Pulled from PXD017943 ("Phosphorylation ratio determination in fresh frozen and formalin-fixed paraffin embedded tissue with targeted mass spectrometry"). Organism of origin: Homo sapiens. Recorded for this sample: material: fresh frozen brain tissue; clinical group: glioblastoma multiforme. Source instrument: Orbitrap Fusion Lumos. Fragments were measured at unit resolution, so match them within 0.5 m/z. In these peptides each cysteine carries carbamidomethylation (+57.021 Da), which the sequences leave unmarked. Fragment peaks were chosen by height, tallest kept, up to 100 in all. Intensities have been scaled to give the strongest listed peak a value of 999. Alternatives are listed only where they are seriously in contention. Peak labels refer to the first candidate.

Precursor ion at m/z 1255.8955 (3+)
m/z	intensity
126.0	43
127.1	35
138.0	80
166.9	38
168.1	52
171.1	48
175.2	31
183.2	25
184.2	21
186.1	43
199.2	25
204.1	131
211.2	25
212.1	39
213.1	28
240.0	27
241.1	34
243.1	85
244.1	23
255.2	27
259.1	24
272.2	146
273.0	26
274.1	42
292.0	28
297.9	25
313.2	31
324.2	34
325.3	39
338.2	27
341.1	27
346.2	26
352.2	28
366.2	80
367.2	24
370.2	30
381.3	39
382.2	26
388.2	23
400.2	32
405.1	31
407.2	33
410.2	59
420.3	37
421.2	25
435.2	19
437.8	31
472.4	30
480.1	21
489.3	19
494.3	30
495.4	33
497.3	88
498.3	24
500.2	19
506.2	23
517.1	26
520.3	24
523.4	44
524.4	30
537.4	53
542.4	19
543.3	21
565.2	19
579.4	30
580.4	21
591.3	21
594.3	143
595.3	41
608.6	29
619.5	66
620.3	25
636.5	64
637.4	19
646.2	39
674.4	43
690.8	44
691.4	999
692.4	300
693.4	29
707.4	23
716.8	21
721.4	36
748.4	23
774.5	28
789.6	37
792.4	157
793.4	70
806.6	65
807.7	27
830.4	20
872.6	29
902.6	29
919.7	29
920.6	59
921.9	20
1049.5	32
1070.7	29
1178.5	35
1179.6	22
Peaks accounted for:
mz,ion
175.2,y1
199.2,b2
255.2,y2-17
272.2,y2
313.2,b3
400.2,y3
410.2,b4
497.3,y4
498.3,y4 isotope
523.4,b5
594.3,y5
595.3,y5 isotope
619.5,b6-17
620.3,b6-17 isotope
636.5,b6
637.4,b6 isotope
691.4,y6
692.4,y6 isotope
792.4,y7
793.4,y7 isotope
806.6,b8
807.7,b8 isotope
919.7,b9
920.6,y8
1049.5,y9
Putative peptide: VVNPLIGLLGEYGGDS[Phospho]DYEEEEEEEQTPPPQPR (prob. 0.95)
Modified residues: phosphorylation on S16
Molecular formula: C160H242N39O64P
Mass error: +0.8 ppm
Matched intensity: 51%
Bond coverage: 16 of 32
Protein: RNA-binding protein 6 (RBM6, P78332)
Protein positions: 897-929
Taxon: Homo sapiens
Residues whose order the peaks leave open: G7-L8, G10-E24